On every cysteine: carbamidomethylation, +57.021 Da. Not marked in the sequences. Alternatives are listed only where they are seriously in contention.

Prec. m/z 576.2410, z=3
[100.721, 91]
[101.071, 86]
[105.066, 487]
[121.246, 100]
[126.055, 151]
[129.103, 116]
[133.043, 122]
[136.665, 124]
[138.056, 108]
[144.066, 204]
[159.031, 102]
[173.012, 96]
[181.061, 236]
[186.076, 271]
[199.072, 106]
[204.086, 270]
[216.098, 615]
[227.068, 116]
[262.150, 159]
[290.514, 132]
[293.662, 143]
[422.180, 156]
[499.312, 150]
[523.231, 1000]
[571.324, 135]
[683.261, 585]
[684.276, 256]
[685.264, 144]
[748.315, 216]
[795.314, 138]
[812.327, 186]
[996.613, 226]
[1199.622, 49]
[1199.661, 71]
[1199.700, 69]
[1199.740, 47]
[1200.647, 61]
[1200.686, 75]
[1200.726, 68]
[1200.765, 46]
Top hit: SQQKVDDDQCTCSR
Confidence in the match: 90%
Molecular formula: C64H107N23O29S2; Theoretical neutral mass: 1725.7046 Da; Share of listed intensity explained: 39%; Bond coverage: 6 of 13; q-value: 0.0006; Precursor neutral mass: 1725.701 Da
Fragment annotation:
y2: 262.150
y3: 422.180
y4: 523.231
y5: 683.261
b2: 216.098
b5: 571.324
b2-NH3: 199.072
Q immonium: 101.071
C(cam) immonium: 133.043

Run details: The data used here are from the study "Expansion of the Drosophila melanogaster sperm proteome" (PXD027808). Taxonomy: Drosophila melanogaster. Conditions of this sample: strain: w1118; material: sperm from seminal vesicles; time: 7 days old; medium: cornmeal medium. The peptides come from proteins digested with trypsin. Spectrometer: Q Exactive.